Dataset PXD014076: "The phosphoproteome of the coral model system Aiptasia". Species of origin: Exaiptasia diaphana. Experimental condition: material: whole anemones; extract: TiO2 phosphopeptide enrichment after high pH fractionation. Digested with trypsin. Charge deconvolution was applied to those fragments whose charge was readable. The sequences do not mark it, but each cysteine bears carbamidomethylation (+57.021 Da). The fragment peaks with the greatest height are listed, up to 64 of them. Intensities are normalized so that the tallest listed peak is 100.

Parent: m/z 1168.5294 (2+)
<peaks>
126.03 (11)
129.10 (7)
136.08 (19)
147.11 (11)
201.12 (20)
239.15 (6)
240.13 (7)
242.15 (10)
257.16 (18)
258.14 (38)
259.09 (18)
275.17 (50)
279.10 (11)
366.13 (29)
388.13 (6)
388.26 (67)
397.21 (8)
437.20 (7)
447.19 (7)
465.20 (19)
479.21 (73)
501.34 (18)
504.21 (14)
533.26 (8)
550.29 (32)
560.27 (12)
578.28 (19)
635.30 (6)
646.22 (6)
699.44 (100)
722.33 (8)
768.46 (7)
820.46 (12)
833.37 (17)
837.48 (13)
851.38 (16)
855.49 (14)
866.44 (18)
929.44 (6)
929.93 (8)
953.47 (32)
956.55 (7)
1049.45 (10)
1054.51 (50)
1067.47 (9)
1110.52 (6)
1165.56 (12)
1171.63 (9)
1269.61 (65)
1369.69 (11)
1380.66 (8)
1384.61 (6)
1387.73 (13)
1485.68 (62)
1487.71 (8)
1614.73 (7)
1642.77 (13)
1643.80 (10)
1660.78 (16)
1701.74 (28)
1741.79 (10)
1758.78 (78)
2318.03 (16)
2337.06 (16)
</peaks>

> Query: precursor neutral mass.
2335.044 Da. Working: subtract the proton mass 1.00728 from the m/z, then multiply by 2.

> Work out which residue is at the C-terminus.
Lysine, i.e. K.

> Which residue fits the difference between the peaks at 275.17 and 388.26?
The gap is 113.09, which matches leucine or isoleucine (L/I), residue mass 113.08.

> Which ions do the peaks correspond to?
129.10 -> y1-H2O; 136.08 -> Imm-Y; 147.11 -> y1; 201.12 -> b2; 242.15 -> IQ internal; 257.16 -> y2-H2O; 258.14 -> y2-NH3; 275.17 -> y2; 279.10 -> YD internal; 366.13 -> SYD internal; 388.26 -> y3; 465.20 -> SYDV internal; 479.21 -> b4; 501.34 -> y4; 550.29 -> a5; 560.27 -> b5-H2O; 578.28 -> b5; 635.30 -> b6; 699.44 -> y6; 722.33 -> b7; 768.46 -> y7-H3PO4; 833.37 -> b8-H2O; 851.38 -> b8; 855.49 -> y8-H3PO4; 866.44 -> y7; 953.47 -> y8; 1049.45 -> b10-H2O; 1054.51 -> y9; 1165.56 -> y10-NH3; 1171.63 -> y11-H3PO4; 1269.61 -> y11; 1485.68 -> y13; 1614.73 -> y14; 1758.78 -> y16

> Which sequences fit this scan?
{"LSYDVGSESESQTSS(+79.97)PTLIQK": "almost certain, 99%"}